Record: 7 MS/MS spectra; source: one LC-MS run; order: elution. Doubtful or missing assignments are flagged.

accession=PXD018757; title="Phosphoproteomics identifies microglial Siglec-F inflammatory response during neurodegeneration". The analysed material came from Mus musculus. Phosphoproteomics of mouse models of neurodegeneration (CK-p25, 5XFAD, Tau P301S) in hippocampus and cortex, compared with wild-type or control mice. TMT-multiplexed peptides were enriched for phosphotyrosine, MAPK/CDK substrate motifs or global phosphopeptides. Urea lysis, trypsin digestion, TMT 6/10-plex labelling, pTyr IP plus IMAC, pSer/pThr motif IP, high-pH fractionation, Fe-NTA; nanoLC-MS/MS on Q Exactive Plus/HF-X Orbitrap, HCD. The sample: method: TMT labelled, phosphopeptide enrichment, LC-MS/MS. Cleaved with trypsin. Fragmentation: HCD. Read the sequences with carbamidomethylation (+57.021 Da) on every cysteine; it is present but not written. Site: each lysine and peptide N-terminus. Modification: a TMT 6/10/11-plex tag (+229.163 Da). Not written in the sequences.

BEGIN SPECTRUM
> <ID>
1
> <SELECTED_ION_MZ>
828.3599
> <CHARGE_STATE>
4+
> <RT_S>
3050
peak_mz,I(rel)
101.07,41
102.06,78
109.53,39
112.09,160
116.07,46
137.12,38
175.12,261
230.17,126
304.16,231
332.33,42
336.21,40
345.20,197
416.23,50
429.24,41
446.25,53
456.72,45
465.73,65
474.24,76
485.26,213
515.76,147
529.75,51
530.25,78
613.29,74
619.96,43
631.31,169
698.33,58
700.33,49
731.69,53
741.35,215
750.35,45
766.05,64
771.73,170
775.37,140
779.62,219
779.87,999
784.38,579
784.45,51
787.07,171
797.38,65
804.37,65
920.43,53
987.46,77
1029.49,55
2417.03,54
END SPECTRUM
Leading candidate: DEPSRDEPSQEAERAPS[+79.9663]QPPS[+79.9663]PTEER (0.75) / DEPSRDEPS[+79.9663]QEAERAPSQPPS[+79.9663]PTEER (0.10)
The site of the modification is ambiguous.
Fragment matches for the leading candidate: 101.07 (immonium Q), 102.06 (immonium E), 112.09 (immonium R-NH3), 175.12 (y(1)), 230.17 (intact tag), 304.16 (y(2)), 345.20 (b(1)), 446.25 (a(2)), 456.72 (b(6)-NH3²⁺), 474.24 (b(2)), 529.75 (b(7)²⁺), 613.29 (y(5)-H2O), 631.31 (y(5)), 700.33 (y(6)-H3PO4), 750.35 (b(11)²⁺), 797.38 (y(7)-H3PO4)

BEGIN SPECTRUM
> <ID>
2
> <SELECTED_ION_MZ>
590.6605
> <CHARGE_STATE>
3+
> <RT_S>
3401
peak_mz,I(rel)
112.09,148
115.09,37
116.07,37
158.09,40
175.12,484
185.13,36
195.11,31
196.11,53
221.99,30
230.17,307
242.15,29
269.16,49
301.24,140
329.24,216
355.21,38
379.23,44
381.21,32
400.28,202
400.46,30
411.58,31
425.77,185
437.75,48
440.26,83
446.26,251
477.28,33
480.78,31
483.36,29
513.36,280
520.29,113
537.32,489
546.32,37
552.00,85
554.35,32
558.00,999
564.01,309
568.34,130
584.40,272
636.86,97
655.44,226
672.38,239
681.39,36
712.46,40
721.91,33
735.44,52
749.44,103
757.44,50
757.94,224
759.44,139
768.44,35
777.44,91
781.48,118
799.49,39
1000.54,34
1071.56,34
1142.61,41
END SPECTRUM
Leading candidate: VALAAGS[+79.9663]PTRPPPAR (0.98)
Fragment matches: 112.09 (immonium R-NH3), 158.09 (y(1)-NH3), 175.12 (y(1)), 185.13 (int AL), 195.11 (int PP), 230.17 (intact tag), 269.16 (y(5)²⁺), 301.24 (a(1)), 329.24 (b(1)), 355.21 (int PTR), 400.28 (b(2)), 437.75 (y(8)-NH3²⁺), 440.26 (y(4)), 446.26 (y(8)²⁺), 480.78 (y(9)-H3PO4²⁺), 513.36 (b(3)), 520.29 (y(5)-NH3), 537.32 (y(5)), 558.00 (parent-H3PO4³⁺), 568.34 (b(10)-H3PO4²⁺), 584.40 (b(4)), 636.86 (y(13)-H3PO4²⁺), 655.44 (b(5)), 672.38 (y(14)-H3PO4²⁺), 712.46 (b(6)), 749.44 (b(14)-H3PO4²⁺), 777.44 (y(7)-NH3), 781.48 (b(7)-H3PO4)

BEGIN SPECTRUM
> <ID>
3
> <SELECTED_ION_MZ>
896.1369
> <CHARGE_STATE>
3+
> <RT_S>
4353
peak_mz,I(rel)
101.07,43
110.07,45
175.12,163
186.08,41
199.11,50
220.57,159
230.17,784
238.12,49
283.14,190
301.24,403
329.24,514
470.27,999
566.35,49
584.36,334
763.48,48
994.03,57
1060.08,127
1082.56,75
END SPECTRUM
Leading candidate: VPSAPGQESPVPDTKST[+79.9663]PPTR (0.60) / VPSAPGQESPVPDTKS[+79.9663]TPPTR (0.15) / VPSAPGQESPVPDT[+79.9663]KSTPPTR (0.10) / VPSAPGQES[+79.9663]PVPDTKSTPPTR (0.05)
The site of the modification is ambiguous.
Fragment matches for the leading candidate: 101.07 (immonium Q), 175.12 (y(1)), 199.11 (int PT), 230.17 (intact tag), 283.14 (int PGQ), 301.24 (a(1)), 329.24 (b(1)), 470.27 (y(4)), 566.35 (b(4)-H2O), 584.36 (b(4)), 1060.08 (b(17)-H3PO4²⁺), 1082.56 (b(9))

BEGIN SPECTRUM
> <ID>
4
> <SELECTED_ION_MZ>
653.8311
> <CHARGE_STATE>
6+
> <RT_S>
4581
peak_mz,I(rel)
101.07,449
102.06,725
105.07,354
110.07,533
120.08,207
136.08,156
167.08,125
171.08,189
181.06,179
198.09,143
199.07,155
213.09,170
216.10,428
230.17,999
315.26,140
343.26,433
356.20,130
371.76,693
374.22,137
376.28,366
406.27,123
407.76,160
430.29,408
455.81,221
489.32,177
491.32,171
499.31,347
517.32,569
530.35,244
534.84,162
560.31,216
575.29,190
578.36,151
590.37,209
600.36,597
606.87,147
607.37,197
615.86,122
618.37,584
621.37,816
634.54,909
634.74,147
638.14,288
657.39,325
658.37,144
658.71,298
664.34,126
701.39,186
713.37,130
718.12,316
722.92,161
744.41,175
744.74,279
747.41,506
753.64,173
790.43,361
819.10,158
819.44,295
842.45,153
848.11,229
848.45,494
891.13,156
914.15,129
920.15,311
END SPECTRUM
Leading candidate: LSSTETSQSQSSHEEFRQEVTGSSAVS[+79.9663]PIRK (0.98)
Fragment matches: 101.07 (immonium Q), 102.06 (immonium E), 110.07 (immonium H), 120.08 (immonium F), 230.17 (intact tag), 315.26 (a(1)), 343.26 (b(1)), 371.76 (y(4)²⁺), 376.28 (y(1)), 406.27 (y(5)-H3PO4²⁺), 430.29 (b(2)), 455.81 (y(6)-H3PO4²⁺), 489.32 (a(3)), 491.32 (y(7)-H3PO4²⁺), 499.31 (b(3)-H2O), 517.32 (b(3)), 534.84 (y(8)-H3PO4²⁺), 578.36 (y(9)-H3PO4²⁺), 590.37 (a(4)), 600.36 (b(4)-H2O), 606.87 (y(10)-H3PO4²⁺), 607.37 (y(10)-H3PO4²⁺ M+1), 618.37 (b(4)), 657.39 (y(11)-H3PO4²⁺), 747.41 (b(5)), 848.45 (b(6))

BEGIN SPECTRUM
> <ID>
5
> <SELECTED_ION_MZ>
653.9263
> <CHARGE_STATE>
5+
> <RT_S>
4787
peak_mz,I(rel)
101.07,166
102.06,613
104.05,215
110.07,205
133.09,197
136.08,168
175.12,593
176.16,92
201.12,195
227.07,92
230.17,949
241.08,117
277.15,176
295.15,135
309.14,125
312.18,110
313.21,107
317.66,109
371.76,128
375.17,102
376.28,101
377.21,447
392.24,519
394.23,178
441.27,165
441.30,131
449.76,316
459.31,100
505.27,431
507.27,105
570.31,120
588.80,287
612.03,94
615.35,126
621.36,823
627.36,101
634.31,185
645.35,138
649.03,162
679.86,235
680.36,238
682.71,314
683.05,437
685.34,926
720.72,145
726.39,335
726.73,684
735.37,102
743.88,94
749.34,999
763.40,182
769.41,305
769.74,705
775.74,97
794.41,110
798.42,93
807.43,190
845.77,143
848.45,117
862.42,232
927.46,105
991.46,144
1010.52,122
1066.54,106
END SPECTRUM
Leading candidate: M[+15.9949]QEDIEMTKTQS[+79.9663]IYDDKNHR (0.95)
Fragment matches: 101.07 (immonium Q), 102.06 (immonium E), 104.05 (immonium M), 110.07 (immonium H), 136.08 (immonium Y), 175.12 (y(1)), 230.17 (intact tag), 312.18 (y(2)), 377.21 (b(1)), 392.24 (y(4)²⁺), 441.27 (b(2)-CH4SO), 449.76 (y(5)²⁺), 505.27 (b(2)), 507.27 (y(6)²⁺), 570.31 (b(3)-CH4SO), 588.80 (y(7)²⁺), 634.31 (b(3)), 645.35 (y(8)²⁺), 679.86 (y(9)-H3PO4²⁺), 680.36 (y(9)-H3PO4²⁺ M+1), 685.34 (b(4)-CH4SO), 743.88 (y(10)-H3PO4²⁺), 749.34 (b(4)), 794.41 (y(11)-H3PO4²⁺), 798.42 (b(5)-CH4SO), 862.42 (b(5)), 927.46 (b(6)-CH4SO), 991.46 (b(6))

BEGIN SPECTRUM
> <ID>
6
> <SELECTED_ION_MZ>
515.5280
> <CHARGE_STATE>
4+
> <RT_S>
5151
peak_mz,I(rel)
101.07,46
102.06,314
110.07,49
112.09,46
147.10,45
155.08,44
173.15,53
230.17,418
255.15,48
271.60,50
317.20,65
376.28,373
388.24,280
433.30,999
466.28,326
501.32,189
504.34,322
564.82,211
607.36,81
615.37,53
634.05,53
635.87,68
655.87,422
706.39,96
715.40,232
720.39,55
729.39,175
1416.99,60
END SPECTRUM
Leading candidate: SALSS[+79.9663]SLRDLSEAGK (0.40) / SALSSS[+79.9663]LRDLSEAGK (0.30) / SALS[+79.9663]SSLRDLSEAGK (0.30)
The site of the modification is ambiguous.
Fragment matches for the leading candidate: 102.06 (immonium E), 112.09 (immonium R-NH3), 230.17 (intact tag), 317.20 (b(1)), 376.28 (y(1)), 388.24 (b(2)), 433.30 (y(2)), 501.32 (b(3)), 504.34 (y(3)), 564.82 (b(9)-H3PO4²⁺), 615.37 (y(4)-H2O), 729.39 (b(12)-H3PO4²⁺)

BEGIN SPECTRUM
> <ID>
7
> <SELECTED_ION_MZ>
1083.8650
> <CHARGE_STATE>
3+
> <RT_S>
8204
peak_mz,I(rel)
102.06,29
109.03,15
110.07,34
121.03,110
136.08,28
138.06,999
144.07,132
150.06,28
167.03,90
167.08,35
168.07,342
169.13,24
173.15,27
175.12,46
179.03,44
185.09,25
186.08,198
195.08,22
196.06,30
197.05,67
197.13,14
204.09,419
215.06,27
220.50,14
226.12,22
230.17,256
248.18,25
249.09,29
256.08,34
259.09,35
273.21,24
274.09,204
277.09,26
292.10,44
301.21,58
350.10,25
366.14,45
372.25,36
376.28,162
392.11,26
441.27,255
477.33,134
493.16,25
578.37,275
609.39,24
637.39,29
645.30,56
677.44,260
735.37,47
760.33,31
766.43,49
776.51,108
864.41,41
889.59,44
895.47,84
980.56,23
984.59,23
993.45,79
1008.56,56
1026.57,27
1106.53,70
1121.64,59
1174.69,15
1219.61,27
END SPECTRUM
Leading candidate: AAS[+79.9663]PVEELLTM[+15.9949]EDEGNSDM[+15.9949]LVVTTK (0.99)
Fragment matches: 102.06 (immonium E), 230.17 (intact tag), 273.21 (a(1)), 301.21 (b(1)), 350.10 (int SDM[+15.9949]), 372.25 (b(2)), 376.28 (y(1)), 392.11 (int M[+15.9949]ED), 441.27 (b(3)-H3PO4), 477.33 (y(2)), 493.16 (int TM[+15.9949]ED), 578.37 (y(3)), 637.39 (b(5)-H3PO4), 677.44 (y(4)), 735.37 (b(5)), 766.43 (b(6)-H3PO4), 776.51 (y(5)), 864.41 (b(6)), 889.59 (y(6)), 895.47 (b(7)-H3PO4), 993.45 (b(7)), 1008.56 (b(8)-H3PO4), 1106.53 (b(8)), 1121.64 (b(9)-H3PO4), 1174.69 (y(9)-CH4SO), 1219.61 (b(9))